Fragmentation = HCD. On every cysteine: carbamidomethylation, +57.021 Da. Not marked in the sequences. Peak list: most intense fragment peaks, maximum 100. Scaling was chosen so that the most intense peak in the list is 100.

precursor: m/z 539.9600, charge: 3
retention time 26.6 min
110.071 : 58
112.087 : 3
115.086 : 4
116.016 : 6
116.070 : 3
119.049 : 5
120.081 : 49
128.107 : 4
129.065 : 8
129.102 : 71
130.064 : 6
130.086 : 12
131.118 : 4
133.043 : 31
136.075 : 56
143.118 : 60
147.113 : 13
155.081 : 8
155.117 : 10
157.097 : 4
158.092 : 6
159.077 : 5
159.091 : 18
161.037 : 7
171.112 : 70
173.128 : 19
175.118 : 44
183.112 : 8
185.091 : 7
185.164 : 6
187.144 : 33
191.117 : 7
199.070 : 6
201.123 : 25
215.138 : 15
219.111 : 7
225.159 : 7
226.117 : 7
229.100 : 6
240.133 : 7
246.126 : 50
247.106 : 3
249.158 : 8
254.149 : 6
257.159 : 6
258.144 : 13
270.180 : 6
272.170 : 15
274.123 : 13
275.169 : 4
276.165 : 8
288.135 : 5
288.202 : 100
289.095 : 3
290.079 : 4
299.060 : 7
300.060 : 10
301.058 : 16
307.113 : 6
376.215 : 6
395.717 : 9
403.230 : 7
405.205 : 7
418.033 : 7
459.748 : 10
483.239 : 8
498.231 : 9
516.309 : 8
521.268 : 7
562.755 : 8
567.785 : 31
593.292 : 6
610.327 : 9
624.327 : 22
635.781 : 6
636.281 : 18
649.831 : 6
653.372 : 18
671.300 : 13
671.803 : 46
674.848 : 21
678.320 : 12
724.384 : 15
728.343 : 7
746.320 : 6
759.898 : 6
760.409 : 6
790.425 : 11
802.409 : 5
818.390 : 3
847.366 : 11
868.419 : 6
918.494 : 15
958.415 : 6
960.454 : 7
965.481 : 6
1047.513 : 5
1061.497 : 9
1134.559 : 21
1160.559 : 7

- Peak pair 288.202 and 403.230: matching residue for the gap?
  Gap: 115.028 | Match: aspartate (D) | Residue mass: 115.027

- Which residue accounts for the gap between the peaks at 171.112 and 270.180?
  The residue mass of valine (V) is 99.068, which matches the gap of 99.068.

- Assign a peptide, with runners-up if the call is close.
  VAVTISEGAHHLDLR (almost certain, 99%)

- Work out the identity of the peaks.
  110.071 → imm. H
112.087 → imm. R-NH3
143.118 → a2
158.092 → y1-NH3
171.112 → b2
175.118 → y1
270.180 → b3
288.202 → y2
395.717 → y6²⁺
403.230 → y3
459.748 → y8²⁺
516.309 → y4
567.785 → y10²⁺
624.327 → y11²⁺
653.372 → y5
674.848 → y12²⁺
724.384 → y13²⁺
759.898 → y14²⁺
790.425 → y6
918.494 → y8
1134.559 → y10

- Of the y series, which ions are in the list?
  y1, y2, y3, y4, y5, y6, y8, y10, y11, y12, y13 and y14.

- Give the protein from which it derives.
  Lysosomal Pro-X carboxypeptidase (PRCP, P42785), residues 446 to 460.

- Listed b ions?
  b2 and b3.